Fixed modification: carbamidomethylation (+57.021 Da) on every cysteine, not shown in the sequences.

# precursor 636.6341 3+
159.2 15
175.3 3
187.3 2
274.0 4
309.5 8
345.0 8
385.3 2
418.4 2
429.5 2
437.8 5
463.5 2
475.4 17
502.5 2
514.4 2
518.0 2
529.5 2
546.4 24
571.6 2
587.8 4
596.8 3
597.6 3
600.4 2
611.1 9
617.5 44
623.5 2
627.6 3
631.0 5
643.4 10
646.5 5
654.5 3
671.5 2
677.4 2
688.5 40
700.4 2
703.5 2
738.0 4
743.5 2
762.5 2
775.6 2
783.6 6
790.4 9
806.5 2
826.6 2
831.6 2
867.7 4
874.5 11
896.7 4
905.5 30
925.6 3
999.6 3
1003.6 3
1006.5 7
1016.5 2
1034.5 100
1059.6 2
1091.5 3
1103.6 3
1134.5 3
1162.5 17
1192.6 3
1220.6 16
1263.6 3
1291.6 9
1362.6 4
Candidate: [Acetyl]-SVREEFDEWAAAGKDR (99%)
Precursor error: -0.3 ppm
Bond coverage: 12 of 15
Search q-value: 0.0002
Neutral mass: 1906.880 Da
Residues whose order the peaks leave open: S1-R3, K14-D15
Peak labels:
159.2 15 <W immonium>
175.3 3 <y1>
187.3 2 <?>
274.0 4 <?>
309.5 8 <?>
345.0 8 <y7++>
385.3 2 <b3>
418.4 2 <y3>
429.5 2 <?>
437.8 5 <y8++>
463.5 2 <?>
475.4 17 <y4>
502.5 2 <y9++>
514.4 2 <b4>
518.0 2 <b8++>
529.5 2 <?>
546.4 24 <y5>
571.6 2 <?>
587.8 4 <?>
596.8 3 <?>
597.6 3 <?>
600.4 2 <y6-NH3>
611.1 9 <b9++>
617.5 44 <y6>
623.5 2 <?>
627.6 3 <?>
631.0 5 <?>
643.4 10 <b5>
646.5 5 <b10++>
654.5 3 <?>
671.5 2 <?>
677.4 2 <?>
688.5 40 <y7>
700.4 2 <?>
703.5 2 <?>
738.0 4 <?>
743.5 2 <?>
762.5 2 <?>
775.6 2 <?>
783.6 6 <?>
790.4 9 <b6>
806.5 2 <?>
826.6 2 <?>
831.6 2 <y14-H2O++>
867.7 4 <?>
874.5 11 <y8>
896.7 4 <?>
905.5 30 <b7>
925.6 3 <?>
999.6 3 <?>
1003.6 3 <y9>
1006.5 7 <?>
1016.5 2 <b8-H2O>
1034.5 100 <b8>
1059.6 2 <?>
1091.5 3 <?>
1103.6 3 <?>
1134.5 3 <?>
1162.5 17 <?>
1192.6 3 <?>
1220.6 16 <b9>
1263.6 3 <?>
1291.6 9 <b10>
1362.6 4 <b11>

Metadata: Sample details: run type: fraction series; organism: Candidatus Nanohaloarchaeum antarcticus with Halorubrum lacusprofundi (enrichment co-culture); material: cells (whole cell protein extract); extract: SDS-PAGE gel slice, in-gel trypsin digest; fraction: gel slice below 52 kDa. Proteins were proteolysed with trypsin. The instrument used was Orbitrap Fusion Lumos. Low-resolution MS/MS; allow 0.5 m/z on fragment masses.